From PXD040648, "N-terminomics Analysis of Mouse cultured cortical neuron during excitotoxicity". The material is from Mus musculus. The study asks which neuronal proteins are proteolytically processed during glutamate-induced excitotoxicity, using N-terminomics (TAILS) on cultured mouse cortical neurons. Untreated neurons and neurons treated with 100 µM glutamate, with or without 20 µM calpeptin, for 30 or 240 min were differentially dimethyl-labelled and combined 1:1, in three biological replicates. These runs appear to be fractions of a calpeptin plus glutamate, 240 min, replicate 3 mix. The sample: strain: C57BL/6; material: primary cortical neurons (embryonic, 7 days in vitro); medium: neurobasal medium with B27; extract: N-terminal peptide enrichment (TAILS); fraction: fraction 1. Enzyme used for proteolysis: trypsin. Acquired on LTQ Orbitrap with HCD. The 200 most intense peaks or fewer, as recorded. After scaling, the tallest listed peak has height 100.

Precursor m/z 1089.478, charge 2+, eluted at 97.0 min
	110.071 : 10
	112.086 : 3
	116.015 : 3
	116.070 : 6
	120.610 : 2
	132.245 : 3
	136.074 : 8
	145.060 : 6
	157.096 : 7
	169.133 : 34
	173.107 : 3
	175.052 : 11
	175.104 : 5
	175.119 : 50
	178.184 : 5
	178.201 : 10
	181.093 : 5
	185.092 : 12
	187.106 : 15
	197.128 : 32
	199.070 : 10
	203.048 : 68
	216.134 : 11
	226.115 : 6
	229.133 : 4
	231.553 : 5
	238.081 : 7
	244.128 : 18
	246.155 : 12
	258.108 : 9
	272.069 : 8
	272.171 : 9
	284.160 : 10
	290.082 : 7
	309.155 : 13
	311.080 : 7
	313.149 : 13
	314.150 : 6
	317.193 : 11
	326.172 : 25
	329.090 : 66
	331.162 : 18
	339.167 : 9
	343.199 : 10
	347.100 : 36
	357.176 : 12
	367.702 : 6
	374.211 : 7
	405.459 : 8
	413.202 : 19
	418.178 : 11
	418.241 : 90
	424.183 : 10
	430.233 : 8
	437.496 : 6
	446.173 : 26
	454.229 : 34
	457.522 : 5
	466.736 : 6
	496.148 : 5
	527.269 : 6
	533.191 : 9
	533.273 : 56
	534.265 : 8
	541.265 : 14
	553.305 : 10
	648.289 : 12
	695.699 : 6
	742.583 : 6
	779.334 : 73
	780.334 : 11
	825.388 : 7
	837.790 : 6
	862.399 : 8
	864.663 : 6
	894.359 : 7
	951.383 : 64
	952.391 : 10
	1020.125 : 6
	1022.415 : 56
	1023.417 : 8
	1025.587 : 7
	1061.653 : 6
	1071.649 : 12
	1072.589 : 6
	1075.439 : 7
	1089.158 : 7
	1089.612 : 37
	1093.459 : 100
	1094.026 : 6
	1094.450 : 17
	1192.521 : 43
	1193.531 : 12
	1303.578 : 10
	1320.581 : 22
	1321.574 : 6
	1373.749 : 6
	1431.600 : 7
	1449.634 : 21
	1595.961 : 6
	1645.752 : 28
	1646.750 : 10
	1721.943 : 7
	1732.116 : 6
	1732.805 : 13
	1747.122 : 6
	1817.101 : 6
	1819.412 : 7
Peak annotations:
R-NH3 immonium: 112.086
internal-SG: 145.060
internal-GV: 157.096
internal-PV-CO: 169.133
a1+: 175.052
y1+: 175.119
internal-SP: 185.092
internal-VS: 187.106
internal-PV: 197.128
b1+: 203.048
y2-NH3+: 229.133
internal-SGV: 244.128
y2+: 246.155
internal-EQ: 258.108
b2-H2O+: 272.069
internal-VSP: 284.160
b2+: 290.082
y3+: 317.193
internal-PVE: 326.172
b3-H2O+: 329.090
internal-SGVS: 331.162
internal-VEQ-H2O: 339.167
b3+: 347.100
internal-VEQ: 357.176
internal-SPVE: 413.202
a4+: 418.178
y4+: 418.241
b4+: 446.173
internal-PVEQ: 454.229
y5+: 533.273
y6+: 648.289
y7+: 779.334
y7+ isotope: 780.334
y8+: 894.359
y9+: 951.383
y9+ isotope: 952.391
y10+: 1022.415
y10+ isotope: 1023.417
y11-H2O+: 1075.439
y11+: 1093.459
y12+: 1192.521
y12+ isotope: 1193.531
y13-NH3+: 1303.578
y13+: 1320.581
y13+ isotope: 1321.574
y14-H2O+: 1431.600
y14+: 1449.634
y16+: 1645.752
y16+ isotope: 1646.750
y17+: 1732.805
Call: [+42.0106]-C[+57.0215]SGVSPVEQVAAGDMDDTAAR
Probability: 99%
Modifications: acetylation on the N-terminus and carbamidomethylation on C1
Backbone bonds with an ion: 19 of 20
Measured neutral mass: 2176.941 Da